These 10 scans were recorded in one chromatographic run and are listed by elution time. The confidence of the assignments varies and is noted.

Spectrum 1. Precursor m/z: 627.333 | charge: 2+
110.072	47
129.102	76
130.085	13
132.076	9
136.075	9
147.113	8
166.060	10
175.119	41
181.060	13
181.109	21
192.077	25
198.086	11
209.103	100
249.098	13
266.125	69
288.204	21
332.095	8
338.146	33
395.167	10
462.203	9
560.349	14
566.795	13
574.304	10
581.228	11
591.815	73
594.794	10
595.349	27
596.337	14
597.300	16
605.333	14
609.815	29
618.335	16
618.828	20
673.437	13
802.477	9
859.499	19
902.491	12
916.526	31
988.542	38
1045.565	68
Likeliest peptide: AHENEITK(+57.02)VR (moderate, 70%) or other (very low, 30%)
Peak assignments: 110.072 Imm-H; 175.119 y1; 181.109 a2; 209.103 b2; 338.146 b3; 560.349 y4; 581.228 b5; 591.815 y9^2; 618.335 precursor-H2O^2; 673.437 y5; 802.477 y6; 916.526 y7; 1045.565 y8

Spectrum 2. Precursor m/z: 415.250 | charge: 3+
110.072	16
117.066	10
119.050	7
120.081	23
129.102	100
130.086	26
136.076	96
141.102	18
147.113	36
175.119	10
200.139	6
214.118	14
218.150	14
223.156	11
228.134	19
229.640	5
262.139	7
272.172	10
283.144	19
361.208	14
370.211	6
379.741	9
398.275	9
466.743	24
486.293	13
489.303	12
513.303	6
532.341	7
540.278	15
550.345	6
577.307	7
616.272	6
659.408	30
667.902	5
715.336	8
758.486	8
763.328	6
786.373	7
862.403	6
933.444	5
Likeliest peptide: (+57.02)-SKGGVVGIKVDK (high, 85%) or other (very low, 15%)
Mods: carbamidomethylation on the N-terminus; Monoisotopic mass: 1242.7296 Da; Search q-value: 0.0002; Protein match: Fructose-bisphosphate aldolase A (ALDOA, P04075)
Peak assignments: 117.066 a1; 129.102 y1-H2O; 130.086 y1-NH3; 147.113 y1; 214.118 internal GGV; 262.139 y2; 361.208 y3; 379.741 y7^2; 398.275 internal VGIK; 486.293 y10^2; 489.303 y4; 550.345 y11^2; 659.408 y6

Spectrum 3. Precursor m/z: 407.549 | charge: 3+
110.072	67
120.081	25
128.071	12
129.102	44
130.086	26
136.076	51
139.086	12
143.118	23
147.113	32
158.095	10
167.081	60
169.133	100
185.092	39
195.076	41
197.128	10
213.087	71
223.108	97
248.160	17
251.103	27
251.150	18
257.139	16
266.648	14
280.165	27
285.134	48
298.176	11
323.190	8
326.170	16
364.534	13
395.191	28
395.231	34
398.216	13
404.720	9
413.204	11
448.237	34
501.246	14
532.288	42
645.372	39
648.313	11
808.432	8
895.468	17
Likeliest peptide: (+26.02)-EGISYLHFTK (high, 85%) or other (very low, 15%)
Mods: an acetaldehyde adduct on the N-terminus; Monoisotopic mass: 1219.6237 Da; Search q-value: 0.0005; Protein match: Fibrillin-1 (FBN1, P35555)
Peak assignments: 110.072 Imm-H; 120.081 Imm-F; 128.071 a1; 129.102 y1-H2O; 130.086 y1-NH3; 136.076 Imm-Y; 147.113 y1; 185.092 a2; 195.076 b2-H2O; 213.087 b2; 223.108 internal SY-CO; 248.160 y2; 251.103 internal SY; 251.150 internal LH; 257.139 internal HF-CO; 266.648 y4^2; 285.134 internal HF; 298.176 a3; 323.190 y5^2; 326.170 b3; 395.191 b4-H2O; 395.231 y3; 398.216 internal LHF; 404.720 y6^2; 413.204 b4; 448.237 y7^2; 501.246 internal SYLH; 532.288 y4; 645.372 y5; 808.432 y6; 895.468 y7

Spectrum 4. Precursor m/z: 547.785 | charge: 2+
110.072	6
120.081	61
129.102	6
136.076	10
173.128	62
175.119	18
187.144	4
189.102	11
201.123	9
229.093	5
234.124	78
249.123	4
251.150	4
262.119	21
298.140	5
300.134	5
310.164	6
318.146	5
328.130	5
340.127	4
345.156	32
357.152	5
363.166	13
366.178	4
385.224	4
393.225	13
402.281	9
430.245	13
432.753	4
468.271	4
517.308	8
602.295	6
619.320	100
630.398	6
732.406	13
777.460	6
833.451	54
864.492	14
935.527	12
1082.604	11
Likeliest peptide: (+57.02)-GFTIPEAFR (moderate, 70%) or other (very low, 30%)
Peak assignments: 120.081 Imm-F; 175.119 y1; 234.124 a2; 249.123 internal FT; 262.119 b2; 298.140 internal PEA; 310.164 y5^2; 345.156 b3-H2O; 363.166 b3; 393.225 y3; 602.295 y5-NH3; 619.320 y5; 732.406 y6; 833.451 y7

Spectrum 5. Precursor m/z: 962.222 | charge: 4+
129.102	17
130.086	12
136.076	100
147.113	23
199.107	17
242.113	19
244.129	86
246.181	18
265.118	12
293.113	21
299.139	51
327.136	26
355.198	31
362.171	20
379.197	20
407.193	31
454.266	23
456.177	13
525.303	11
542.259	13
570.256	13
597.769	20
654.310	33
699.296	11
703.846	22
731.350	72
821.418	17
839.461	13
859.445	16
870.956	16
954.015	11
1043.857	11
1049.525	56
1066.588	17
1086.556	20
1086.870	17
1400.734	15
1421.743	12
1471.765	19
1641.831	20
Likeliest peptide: SGVYYEPSC(+57.02)TQNVNHGVLVVGYGDLNGKEYWLVK picked at isotope +1 (high, 85%) or other (very low, 15%)
Mods: carbamidomethylation on C9; Monoisotopic mass: 3843.8567 Da; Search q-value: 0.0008; Protein match: Cathepsin S (CTSS, P25774)
Peak assignments: 129.102 y1-H2O; 130.086 y1-NH3; 136.076 Imm-Y; 147.113 y1; 244.129 b3; 246.181 y2; 265.118 internal YE-CO; 293.113 internal YE; 299.139 internal YY-CO; 327.136 internal YY; 379.197 a4; 407.193 b4; 456.177 internal YYE; 542.259 a5; 570.256 b5; 699.296 b6; 821.418 y14^2; 870.956 y15^2; 1049.525 y28^3; 1421.743 y12; 1641.831 y14

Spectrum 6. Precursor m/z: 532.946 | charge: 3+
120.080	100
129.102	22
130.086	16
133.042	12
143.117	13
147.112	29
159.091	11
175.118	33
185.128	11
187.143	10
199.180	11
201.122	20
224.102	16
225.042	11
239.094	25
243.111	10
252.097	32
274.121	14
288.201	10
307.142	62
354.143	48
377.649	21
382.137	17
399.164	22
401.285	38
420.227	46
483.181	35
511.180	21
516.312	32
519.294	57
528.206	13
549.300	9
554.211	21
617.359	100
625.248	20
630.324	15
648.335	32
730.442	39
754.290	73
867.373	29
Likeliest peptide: C(+57.02)QH(+57.02)AAEIITDLLR (low, 50%) or (+57.02)-C(+57.02)QHAAEIITDLLR (very low, 25%) or other (very low, 25%)
Peak assignments for the first candidate: 133.042 a1; 175.118 y1; 288.201 y2; 377.649 b6^2; 401.285 y3; 516.312 y4; 554.211 b4; 617.359 y5; 625.248 b5; 730.442 y6; 754.290 b6; 867.373 b7

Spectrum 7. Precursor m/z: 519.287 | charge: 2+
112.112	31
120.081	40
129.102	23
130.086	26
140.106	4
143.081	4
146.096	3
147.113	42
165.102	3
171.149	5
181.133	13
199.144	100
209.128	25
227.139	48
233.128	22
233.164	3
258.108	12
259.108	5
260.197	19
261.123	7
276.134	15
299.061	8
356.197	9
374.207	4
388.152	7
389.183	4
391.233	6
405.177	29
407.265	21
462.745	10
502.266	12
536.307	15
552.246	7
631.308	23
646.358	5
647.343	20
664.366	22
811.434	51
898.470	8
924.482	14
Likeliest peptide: (+26.02)-LSFQEFLK (high, 85%) or other (very low, 15%)
Mods: an acetaldehyde adduct on the N-terminus; Monoisotopic mass: 1036.5593 Da; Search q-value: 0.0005; Protein match: Follistatin-related protein 1 (FSTL1, Q12841)
Peak assignments: 112.112 a1; 120.081 Imm-F; 129.102 y1-H2O; 130.086 y1-NH3; 140.106 b1; 147.113 y1; 199.144 a2; 209.128 b2-H2O; 227.139 b2; 258.108 internal QE; 260.197 y2; 276.134 internal FQ; 356.197 b3-H2O; 374.207 b3; 405.177 internal FQE; 407.265 y3; 502.266 b4; 536.307 y4; 552.246 internal FQEF; 631.308 b5; 646.358 y5-H2O; 647.343 y5-NH3; 664.366 y5; 811.434 y6; 898.470 y7

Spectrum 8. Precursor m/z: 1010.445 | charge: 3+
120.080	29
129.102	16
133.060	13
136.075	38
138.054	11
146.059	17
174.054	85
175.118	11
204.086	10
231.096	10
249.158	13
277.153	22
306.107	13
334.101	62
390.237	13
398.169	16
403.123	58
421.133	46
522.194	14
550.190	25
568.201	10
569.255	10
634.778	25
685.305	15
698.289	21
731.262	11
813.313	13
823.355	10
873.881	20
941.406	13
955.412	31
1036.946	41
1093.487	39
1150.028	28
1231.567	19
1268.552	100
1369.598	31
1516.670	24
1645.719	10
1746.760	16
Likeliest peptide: DW(+31.99)SFYLLYYTEFTPTEKDEYAC(+57.02)R (high, 90%)
Mods: dioxidation on W2 and carbamidomethylation on C22; Monoisotopic mass: 3028.3113 Da; Protein match: Beta-2-microglobulin (B2M, P61769)
Peak assignments: 120.080 Imm-F; 136.075 Imm-Y; 175.118 y1; 231.096 internal TE; 249.158 internal YL-CO; 277.153 internal YL; 306.107 a2; 334.101 b2; 390.237 internal YLL; 398.169 internal SFY; 403.123 b3-H2O; 421.133 b3; 550.190 b4-H2O; 568.201 b4; 569.255 y4; 634.778 y10^2; 685.305 y11^2; 698.289 y5; 731.262 b5; 813.313 y6; 823.355 y13^2; 873.881 y14^2; 941.406 y7; 955.412 y15^2; 1036.946 y16^2; 1093.487 y17^2; 1150.028 y18^2; 1231.567 y19^2; 1268.552 y10; 1369.598 y11; 1516.670 y12; 1645.719 y13; 1746.760 y14

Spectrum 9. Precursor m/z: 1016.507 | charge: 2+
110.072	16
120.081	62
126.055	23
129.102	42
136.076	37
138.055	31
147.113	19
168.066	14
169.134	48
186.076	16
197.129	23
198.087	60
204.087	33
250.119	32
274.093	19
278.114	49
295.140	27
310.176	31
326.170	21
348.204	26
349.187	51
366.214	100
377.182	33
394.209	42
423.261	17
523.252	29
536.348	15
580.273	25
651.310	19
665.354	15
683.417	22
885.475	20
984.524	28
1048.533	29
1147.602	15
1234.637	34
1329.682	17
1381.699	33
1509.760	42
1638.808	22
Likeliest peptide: (+26.02)-NGPVEGAFSVYSDFLLYK (high, 85%) or other (very low, 15%)
Mods: an acetaldehyde adduct on the N-terminus; Monoisotopic mass: 2030.9989 Da; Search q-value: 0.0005; Protein match: Cathepsin B (CTSB, P07858)
Peak assignments: 120.081 Imm-F; 129.102 y1-H2O; 136.076 Imm-Y; 147.113 y1; 169.134 internal PV-CO; 197.129 internal PV; 198.087 b2; 278.114 b3-NH3; 295.140 b3; 310.176 y2; 326.170 internal PVE; 366.214 a4; 377.182 b4-NH3; 394.209 b4; 423.261 y3; 523.252 b5; 536.348 y4; 580.273 b6; 651.310 b7; 683.417 y5; 885.475 y7; 1048.533 y8; 1147.602 y9; 1234.637 y10; 1381.699 y11; 1509.760 y13; 1638.808 y14

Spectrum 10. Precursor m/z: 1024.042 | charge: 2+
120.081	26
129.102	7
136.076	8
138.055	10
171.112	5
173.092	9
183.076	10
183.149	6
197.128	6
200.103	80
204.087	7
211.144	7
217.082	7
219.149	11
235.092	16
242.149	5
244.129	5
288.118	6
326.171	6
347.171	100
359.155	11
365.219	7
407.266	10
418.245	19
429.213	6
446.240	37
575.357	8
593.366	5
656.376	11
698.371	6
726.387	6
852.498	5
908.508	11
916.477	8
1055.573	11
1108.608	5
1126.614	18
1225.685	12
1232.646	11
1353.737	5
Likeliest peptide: AQFVPLPVSVSVEFAVAATD (high, 90%)
Mods: none; Monoisotopic mass: 2046.0674 Da; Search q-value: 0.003; Protein match: Alpha-2-HS-glycoprotein (AHSG, P12763); Specificity: one end was not made by the enzyme
Peak assignments: 120.081 Imm-F; 171.112 internal AV; 173.092 internal AT; 183.076 b2-NH3; 183.149 internal PL-CO; 197.128 internal VP; 200.103 b2; 211.144 internal PL; 217.082 y2-H2O; 235.092 y2; 242.149 internal AVA; 244.129 internal AAT; 288.118 y3-H2O; 347.171 b3; 359.155 y4-H2O; 407.266 internal VPLP; 418.245 a4; 429.213 b4-NH3; 446.240 b4; 593.366 internal PLPVSV; 656.376 b6; 852.498 b8; 1108.608 b11-NH3; 1353.737 b13

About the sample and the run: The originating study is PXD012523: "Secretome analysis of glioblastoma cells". Organism of origin: Homo sapiens. Conditions of this sample: strain: LN308 glioblastoma cell line; material: conditioned medium (secretome); medium: serum-free DMEM; extract: ethanol-precipitated proteins, tryptic digest. Protease: trypsin. Mass spectrometer Q Exactive, fragmentation HCD.